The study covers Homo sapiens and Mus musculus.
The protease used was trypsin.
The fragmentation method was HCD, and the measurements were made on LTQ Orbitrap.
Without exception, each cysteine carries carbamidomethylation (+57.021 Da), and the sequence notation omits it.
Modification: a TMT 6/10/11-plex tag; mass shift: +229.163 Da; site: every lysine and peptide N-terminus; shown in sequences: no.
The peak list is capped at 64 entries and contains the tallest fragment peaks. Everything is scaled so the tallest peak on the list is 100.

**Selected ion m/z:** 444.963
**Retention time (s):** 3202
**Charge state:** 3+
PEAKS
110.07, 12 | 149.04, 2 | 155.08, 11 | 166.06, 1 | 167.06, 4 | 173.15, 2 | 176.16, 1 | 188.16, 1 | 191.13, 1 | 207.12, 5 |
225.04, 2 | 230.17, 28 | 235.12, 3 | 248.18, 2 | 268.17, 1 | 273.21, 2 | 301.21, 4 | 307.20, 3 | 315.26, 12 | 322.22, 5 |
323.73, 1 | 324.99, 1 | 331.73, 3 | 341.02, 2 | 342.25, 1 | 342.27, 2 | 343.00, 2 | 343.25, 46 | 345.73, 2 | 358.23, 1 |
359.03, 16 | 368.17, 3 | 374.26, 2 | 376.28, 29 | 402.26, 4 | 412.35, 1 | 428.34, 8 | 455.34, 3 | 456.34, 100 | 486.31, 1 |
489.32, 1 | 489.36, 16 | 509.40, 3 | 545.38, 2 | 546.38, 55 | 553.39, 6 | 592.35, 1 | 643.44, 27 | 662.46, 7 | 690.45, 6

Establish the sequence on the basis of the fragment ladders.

The precursor ion at m/z 444.963 carries charge 3+, so its neutral mass is 1331.867 Da.

Start at 19.018 (water plus a proton) and follow the y series from the C-terminus:
y1 376.28: +357.26 = K(+229.16)
y2 489.36: +113.08 = L/I
y3 546.38: +57.02 = G
y4 643.44: +97.06 = P
What is left from the last y ion to MH+: 689.43 = a gap, not read here

From the N-terminus, the b series, with one proton (1.007) as its origin:
b1 343.25: +342.24 = L/I with the terminal +229.16
b2 456.34: +113.09 = L/I
b3 553.39: +97.05 = P
b4 690.45: +137.06 = H

LLPHPGLK matches; calculated mass 1331.869 Da. The mass differences alone cannot distinguish L from I.

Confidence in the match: 99%
Annotated peaks: 456.34 (b2); 546.38 (y3); 343.25 (b1); 376.28 (y1); 230.17 (tag ion); 643.44 (y4); 489.36 (y2); 110.07 (H immonium); 315.26 (a1); 155.08 (int. PG); 428.34 (a2); 662.46 (a4); 553.39 (b3); 690.45 (b4); 322.22 (y4 2+); 207.12 (int. PH-CO); 235.12 (int. PH); 345.73 (b4 2+); 268.17 (int. PGL)